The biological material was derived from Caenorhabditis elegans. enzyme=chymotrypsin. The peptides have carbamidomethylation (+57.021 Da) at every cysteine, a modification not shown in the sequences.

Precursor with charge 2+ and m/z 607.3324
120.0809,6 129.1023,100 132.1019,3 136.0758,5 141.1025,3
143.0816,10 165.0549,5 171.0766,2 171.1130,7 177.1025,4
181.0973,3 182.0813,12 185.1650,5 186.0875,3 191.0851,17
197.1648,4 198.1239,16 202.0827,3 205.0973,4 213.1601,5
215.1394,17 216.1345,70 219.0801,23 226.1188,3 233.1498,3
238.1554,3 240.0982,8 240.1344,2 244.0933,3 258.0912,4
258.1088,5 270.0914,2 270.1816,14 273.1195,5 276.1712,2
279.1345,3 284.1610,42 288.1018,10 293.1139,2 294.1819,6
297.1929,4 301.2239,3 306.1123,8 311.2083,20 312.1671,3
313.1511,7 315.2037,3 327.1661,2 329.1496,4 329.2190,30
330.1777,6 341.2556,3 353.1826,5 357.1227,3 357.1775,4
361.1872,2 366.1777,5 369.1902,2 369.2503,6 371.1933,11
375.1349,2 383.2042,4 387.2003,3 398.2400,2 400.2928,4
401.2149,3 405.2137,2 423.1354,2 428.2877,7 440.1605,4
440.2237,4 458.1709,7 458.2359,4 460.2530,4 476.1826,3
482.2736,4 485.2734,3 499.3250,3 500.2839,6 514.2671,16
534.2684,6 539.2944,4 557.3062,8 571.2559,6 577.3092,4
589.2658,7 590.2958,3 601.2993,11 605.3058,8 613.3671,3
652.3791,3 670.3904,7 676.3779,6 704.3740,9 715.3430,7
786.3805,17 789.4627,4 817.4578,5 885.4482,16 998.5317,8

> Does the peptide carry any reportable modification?
No modifications to list.

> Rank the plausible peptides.
SKIVANSKGFY
Certainty: firm, 99%

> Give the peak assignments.
182.08 [y1] | 329.15 [y2] | 514.27 [y4] | 601.30 [y5] | 715.34 [y6] | 786.38 [y7] | 885.45 [y8] | 998.53 [y9] | 216.13 [b2] | 329.22 [b3] | 428.29 [b4] | 499.33 [b5] | 613.37 [b6] | 198.12 [b2-H2O] | 311.21 [b3-H2O] | 301.22 [a3] | 400.29 [a4] | 273.12 [ANS internal] | 312.17 [NSK-H2O internal] | 330.18 [NSK internal] | 341.26 [KIV internal] | 387.20 [NSKG internal] | 398.24 [IVAN internal] | 401.21 [ANSK internal] | 120.08 [F immonium] | 136.08 [Y immonium]

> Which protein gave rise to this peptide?
Secreted protein (CELE_T27E7.1, O45855), residues 131 to 141.

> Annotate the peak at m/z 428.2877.
That's b4 at m/z 428.2877, in other words the first 4 residues (SKIV), charge 1+.

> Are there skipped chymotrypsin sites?
No cut occurred after F10, so the count is 1.

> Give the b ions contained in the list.
b2, b3, b4, b5 and b6.